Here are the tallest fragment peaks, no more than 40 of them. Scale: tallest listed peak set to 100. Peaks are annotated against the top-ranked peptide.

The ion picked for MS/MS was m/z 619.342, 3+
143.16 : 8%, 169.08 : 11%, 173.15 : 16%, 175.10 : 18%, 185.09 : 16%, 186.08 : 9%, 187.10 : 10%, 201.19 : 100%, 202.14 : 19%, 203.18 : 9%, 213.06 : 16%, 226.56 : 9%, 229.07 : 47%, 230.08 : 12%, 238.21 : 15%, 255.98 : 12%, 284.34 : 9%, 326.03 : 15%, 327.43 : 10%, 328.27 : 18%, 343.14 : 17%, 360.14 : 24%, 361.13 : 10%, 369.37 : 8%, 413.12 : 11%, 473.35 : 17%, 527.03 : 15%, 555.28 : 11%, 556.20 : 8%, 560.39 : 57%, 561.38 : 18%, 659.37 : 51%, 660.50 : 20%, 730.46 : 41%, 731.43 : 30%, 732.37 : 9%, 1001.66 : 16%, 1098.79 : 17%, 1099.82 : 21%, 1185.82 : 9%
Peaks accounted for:
175.10 → y(1) +R
360.14 → y(3) +GQ
473.35 → y(4) +L
560.39 → y(5) +S
659.37 → y(6) +V
730.46 → y(7) +A
1001.66 → y(10) +ASL
1098.79 → y(11) +P
1185.82 → y(12) +S
229.07 → b(2) +N[+0.9840]I
328.27 → b(3) +V
343.14 → y(3)-NH3
201.19 → a(2)
561.38 → y(5) isotope
660.50 → y(6) isotope
First choice: N[+0.9840]IVLTQ[+0.9840]SPASLAVSLGQR (probable, 95%)
Modifications: deamidation on N1 and deamidation on Q6
Calculated mass: 1855.0051 Da
Matched intensity: 60%
Bond coverage: 11 of 17

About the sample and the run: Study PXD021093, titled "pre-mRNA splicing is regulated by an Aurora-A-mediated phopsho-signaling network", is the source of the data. The origin of the sample is Homo sapiens. Sample details: strain: U2OS; material: whole cell extract; treatment: paclitaxel (mitotic arrest); dose: 1 µg/ml; time: 18 h; extract: anti-GFP affinity purification, on-bead digest. The digest was prepared with trypsin. Spectra were acquired on Orbitrap Fusion. The fragment scans are low resolution (about ±0.5 m/z).